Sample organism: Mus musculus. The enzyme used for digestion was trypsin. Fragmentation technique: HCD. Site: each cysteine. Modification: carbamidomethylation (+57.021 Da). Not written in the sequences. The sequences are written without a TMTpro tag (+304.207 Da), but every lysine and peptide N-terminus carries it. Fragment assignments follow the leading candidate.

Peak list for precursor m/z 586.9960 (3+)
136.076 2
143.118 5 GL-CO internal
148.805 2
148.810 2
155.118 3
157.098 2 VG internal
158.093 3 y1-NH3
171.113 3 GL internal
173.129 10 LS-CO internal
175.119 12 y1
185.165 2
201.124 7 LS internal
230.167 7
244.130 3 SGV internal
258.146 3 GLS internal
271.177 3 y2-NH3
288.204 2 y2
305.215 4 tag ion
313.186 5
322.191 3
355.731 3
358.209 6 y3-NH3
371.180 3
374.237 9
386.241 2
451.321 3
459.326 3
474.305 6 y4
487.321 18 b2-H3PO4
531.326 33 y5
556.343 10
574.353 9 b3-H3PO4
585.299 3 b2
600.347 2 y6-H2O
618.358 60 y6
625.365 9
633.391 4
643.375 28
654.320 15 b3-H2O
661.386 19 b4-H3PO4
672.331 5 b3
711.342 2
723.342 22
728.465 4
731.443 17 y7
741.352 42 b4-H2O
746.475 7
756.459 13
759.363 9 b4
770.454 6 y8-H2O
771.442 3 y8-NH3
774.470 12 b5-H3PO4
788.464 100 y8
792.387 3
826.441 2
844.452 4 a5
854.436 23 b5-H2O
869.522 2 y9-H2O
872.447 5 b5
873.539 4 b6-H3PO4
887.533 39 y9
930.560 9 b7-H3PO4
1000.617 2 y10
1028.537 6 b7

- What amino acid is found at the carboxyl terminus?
  Arginine, i.e. R.

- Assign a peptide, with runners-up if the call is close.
  S(ph)LSSIVGLSGVSLR (0.99)

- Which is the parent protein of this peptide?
  Voltage-gated potassium channel KCNC3 (Kcnc3, Q63959), residues 731 to 744.

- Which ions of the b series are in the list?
  b2, b3, b4, b5 and b7.

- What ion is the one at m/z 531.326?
  Ion: y5. m/z: 531.326. Corresponds to the last 5 residues (GVSLR), charge 1+.